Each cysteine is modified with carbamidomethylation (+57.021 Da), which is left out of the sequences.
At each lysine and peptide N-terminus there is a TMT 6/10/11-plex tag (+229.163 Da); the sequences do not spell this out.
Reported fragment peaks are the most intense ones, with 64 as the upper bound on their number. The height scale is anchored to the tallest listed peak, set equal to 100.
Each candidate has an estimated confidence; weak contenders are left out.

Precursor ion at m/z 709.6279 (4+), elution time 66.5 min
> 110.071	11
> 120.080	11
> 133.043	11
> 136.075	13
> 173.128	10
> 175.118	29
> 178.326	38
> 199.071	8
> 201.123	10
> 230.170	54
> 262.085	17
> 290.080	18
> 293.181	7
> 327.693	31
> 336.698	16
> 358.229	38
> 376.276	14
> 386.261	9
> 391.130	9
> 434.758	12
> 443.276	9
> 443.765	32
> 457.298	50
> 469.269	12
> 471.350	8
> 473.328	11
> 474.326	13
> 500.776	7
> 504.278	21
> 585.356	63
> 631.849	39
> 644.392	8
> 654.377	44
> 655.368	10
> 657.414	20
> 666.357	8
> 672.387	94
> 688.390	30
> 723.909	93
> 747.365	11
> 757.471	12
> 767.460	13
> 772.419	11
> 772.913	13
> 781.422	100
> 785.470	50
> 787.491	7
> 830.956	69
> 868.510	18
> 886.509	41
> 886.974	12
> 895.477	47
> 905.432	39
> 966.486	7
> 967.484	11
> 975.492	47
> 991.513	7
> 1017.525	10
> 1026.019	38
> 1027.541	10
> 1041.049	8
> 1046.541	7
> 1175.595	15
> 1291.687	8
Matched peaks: y1 = 175.118; y4 = 504.278; y6 = 747.365; y8 = 905.432; y9++ = 631.849; y10++ = 688.390; y11++ = 723.909; y12++ = 781.422; y13++ = 830.956; y14++ = 895.477; y15++ = 975.492; y16++ = 1026.019; b1 = 358.229; b2 = 457.298; b3 = 585.356; b4 = 672.387; b5 = 785.470; b7 = 1046.541; b8 = 1175.595; y12-H2O++ = 772.419; y12-NH3++ = 772.913; y15-H2O++ = 966.486; b4-H2O = 654.377; b5-H2O = 767.460; b6-H2O = 868.510; a4 = 644.392; SL-CO internal = 173.128; SL internal = 201.123; TC internal = 262.085; CE internal = 290.080; TCE internal = 391.130; LK internal = 471.350; DALK internal = 657.414; immonium C(cam) = 133.043; whole tag = 230.170
Possible peptides:
  QVQSLTCEVDALKGTNESLER 0.99
Elemental formula: C113[13C]8H205N31[15N]2O42S
Mass error: -0.9 ppm
Share of listed intensity explained: 74%
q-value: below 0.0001
Protein: Vimentin (VIM, P08670)
Neutral mass: 2834.482 Da

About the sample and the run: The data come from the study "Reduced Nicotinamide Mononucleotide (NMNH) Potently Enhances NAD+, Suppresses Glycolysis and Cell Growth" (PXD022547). The sample analysed here came from Homo sapiens. Conditions of this sample: material: cultured cells. The enzyme used for digestion was trypsin. The fragmentation method was HCD, and the measurements were made on Orbitrap Fusion Lumos.